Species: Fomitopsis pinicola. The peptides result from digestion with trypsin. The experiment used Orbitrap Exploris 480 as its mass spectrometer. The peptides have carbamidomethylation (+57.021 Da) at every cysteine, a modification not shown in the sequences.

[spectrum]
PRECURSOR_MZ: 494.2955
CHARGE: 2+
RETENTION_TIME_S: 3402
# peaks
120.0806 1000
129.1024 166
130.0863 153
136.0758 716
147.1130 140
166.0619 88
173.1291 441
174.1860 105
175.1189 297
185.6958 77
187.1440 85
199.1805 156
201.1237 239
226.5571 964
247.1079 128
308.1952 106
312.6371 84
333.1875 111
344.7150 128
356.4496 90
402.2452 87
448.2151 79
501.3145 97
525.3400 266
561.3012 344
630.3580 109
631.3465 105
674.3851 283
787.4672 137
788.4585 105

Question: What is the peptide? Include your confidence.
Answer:
#1 SLIILDSAR, probability 0.99

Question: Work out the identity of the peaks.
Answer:
m/z 173.1291: a2
m/z 175.1189: y1
m/z 201.1237: b2
m/z 333.1875: y3
m/z 448.2151: y4
m/z 561.3012: y5
m/z 674.3851: y6
m/z 787.4672: y7